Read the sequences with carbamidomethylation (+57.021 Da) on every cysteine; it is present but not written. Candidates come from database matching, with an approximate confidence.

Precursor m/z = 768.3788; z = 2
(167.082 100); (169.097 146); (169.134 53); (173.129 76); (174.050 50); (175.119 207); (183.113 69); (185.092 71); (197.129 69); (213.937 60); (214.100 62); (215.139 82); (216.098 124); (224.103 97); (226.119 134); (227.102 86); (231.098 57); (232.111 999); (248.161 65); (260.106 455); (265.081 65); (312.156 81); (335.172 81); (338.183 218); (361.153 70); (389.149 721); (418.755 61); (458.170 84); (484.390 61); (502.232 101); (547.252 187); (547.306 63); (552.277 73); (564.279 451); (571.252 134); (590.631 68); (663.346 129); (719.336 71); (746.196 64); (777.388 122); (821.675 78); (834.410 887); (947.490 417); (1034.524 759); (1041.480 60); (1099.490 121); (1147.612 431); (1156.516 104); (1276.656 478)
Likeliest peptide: CVELSIGNVPEYR [0.99]
Mods: only the fixed ones
Chemical formula: C66H106N18O22S
Mass error: -1.3 ppm
Matched intensity: 75%
Bond coverage: 10 of 12
Source protein: Sodium/potassium-transporting ATPase subunit alpha (A4LAB2)
Stretches of unproven order: C1-V2, P10-E11
Annotation: 232.111 (a2) | 834.410 (y7) | 1034.524 (y9) | 389.149 (b3) | 1276.656 (y11) | 260.106 (b2) | 564.279 (y4) | 1147.612 (y10) | 947.490 (y8) | 338.183 (y2) | 175.119 (y1) | 547.252 (y4-NH3) | 571.252 (b5-H2O) | 663.346 (y5) | 777.388 (y6) | 502.232 (b4) | 227.102 (internal PE) | 361.153 (a3) | 197.129 (internal VP) | 169.134 (internal VP-CO)

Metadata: The study's record names Homo sapiens and Doryteuthis pealeii. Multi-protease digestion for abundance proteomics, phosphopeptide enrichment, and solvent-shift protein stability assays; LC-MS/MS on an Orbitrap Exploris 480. The digest was prepared with trypsin. Fragmentation was carried out by HCD, with Orbitrap Exploris 480 as the instrument.